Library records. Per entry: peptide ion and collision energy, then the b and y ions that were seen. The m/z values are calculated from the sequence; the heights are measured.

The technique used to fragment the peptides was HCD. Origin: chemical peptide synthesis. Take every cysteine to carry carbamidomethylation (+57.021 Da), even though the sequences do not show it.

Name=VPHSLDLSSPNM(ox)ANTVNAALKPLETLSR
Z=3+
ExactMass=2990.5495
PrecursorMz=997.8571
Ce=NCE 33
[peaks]
175.119,8 y_1;
197.128,4 b_2;
262.151,4 y_2;
334.187,13 b_3;
375.235,3 y_3;
408.235,2 y_7^2;
421.219,7 b_4;
472.282,4 y_8^2;
476.283,11 y_4;
534.303,3 b_5;
564.343,4 y_10^2;
574.291,3 b_11^2;
599.861,3 y_11^2;
605.325,4 y_5;
647.808,4 b_12^2;
649.330,6 b_6;
656.883,6 y_12^2;
706.417,4 y_13^2;
740.348,7 b_14^2;
756.941,4 y_14^2;
762.414,9 b_7;
790.872,5 b_15^2;
815.462,100 y_7;
849.446,6 b_8;
932.947,3 b_18^2;
936.479,8 b_9;
943.557,31 y_8;
1028.546,12 y_19^2;
1056.641,23 y_9;
1072.062,4 y_20^2;
1115.578,7 y_21^2;
1127.678,22 y_10;
1147.574,4 b_11;
1172.120,4 y_22^2;
1198.715,11 y_11;
1286.176,3 y_24^2;
1312.758,39 y_12;
1329.692,3 y_25^2;
1365.647,4 b_13;
1398.221,5 y_26^2;
1411.827,8 y_13;
1512.874,5 y_14;
1626.917,5 y_15;
1697.954,3 y_16
//

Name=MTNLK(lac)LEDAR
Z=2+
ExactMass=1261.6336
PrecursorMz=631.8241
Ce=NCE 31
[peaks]
175.119,53 y_1;
233.095,23 b_2;
246.156,100 y_2;
347.138,42 b_3;
361.183,16 y_3;
402.217,9 y_6^2;
458.759,4 y_7^2;
460.222,11 b_4;
490.226,36 y_4;
515.780,1 y_8^2;
544.768,1 b_9^2;
603.310,96 y_5;
660.339,11 b_5;
773.423,1 b_6;
803.426,93 y_6;
916.510,44 y_7;
1017.492,1 b_8;
1030.553,57 y_8;
1088.529,5 b_9;
1131.600,24 y_9
//

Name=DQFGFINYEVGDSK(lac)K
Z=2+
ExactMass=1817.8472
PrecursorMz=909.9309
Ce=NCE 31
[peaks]
147.113,14 y_1;
244.093,100 b_2;
347.229,8 y_2;
391.161,15 b_3;
434.261,28 y_3;
448.183,19 b_4;
549.288,10 y_4;
595.251,13 b_5;
606.309,48 y_5;
686.343,2 y_11^2;
705.378,29 y_6;
708.335,3 b_6;
822.378,1 b_7;
834.420,27 y_7;
852.417,1 y_14^2;
985.441,2 b_8;
997.484,15 y_8;
1111.527,42 y_9;
1114.484,1 b_9;
1213.552,1 b_10;
1224.611,27 y_10;
1270.574,1 b_11;
1371.679,7 y_11;
1428.701,16 y_12;
1575.769,6 y_13
//

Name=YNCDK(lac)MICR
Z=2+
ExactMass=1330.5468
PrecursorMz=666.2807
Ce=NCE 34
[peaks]
175.119,26 y_1;
278.114,27 b_2;
584.749,7 y_8^2;
1168.491,100 y_8
//